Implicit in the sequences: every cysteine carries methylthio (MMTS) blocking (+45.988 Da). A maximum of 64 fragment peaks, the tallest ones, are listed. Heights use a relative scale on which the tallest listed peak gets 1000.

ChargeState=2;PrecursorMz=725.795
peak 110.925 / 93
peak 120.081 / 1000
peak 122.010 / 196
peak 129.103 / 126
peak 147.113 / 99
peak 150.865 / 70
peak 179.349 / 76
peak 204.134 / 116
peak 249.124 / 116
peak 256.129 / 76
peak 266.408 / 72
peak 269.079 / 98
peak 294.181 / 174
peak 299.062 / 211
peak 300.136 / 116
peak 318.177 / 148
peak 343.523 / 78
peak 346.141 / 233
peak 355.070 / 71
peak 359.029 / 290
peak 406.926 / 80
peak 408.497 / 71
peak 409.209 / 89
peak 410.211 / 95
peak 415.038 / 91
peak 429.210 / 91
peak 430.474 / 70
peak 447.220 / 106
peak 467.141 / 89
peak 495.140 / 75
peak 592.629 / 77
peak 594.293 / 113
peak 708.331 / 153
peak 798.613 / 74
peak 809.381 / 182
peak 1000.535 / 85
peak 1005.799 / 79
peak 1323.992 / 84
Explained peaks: 147.113 y_1 | 204.134 y_2 | 318.177 y_3 | 447.220 y_4 | 594.293 y_5 | 708.331 y_6 | 809.381 y_7 | 346.141 b_3 | 495.140 b_4 | 129.103 y_1-H2O | 429.210 y_4-H2O | 467.141 a_4 | 249.124 int. FT | 120.081 Imm-F
Rank 1: [Gln->pyro-Glu]-QSFCFTNFENGK - high, 99%
Modifications: cyclisation to pyroglutamate on the N-terminus
Chemical formula: C64H87N15O20S2
Matched intensity: 51%
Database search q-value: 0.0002
From protein: Fibrillin-2 (Fbn2, Q61555)
Protein positions: 2094-2105
Residues the ladder does not order: Q1-F3

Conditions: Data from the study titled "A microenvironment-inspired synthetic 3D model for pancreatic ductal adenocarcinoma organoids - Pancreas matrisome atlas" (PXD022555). Taxon: Mus musculus. Conditions of this sample: strain: C57BL/6; material: pancreas; health: normal; extract: extracellular matrix proteins. Digestion: trypsin. Acquisition was done on Q Exactive HF-X.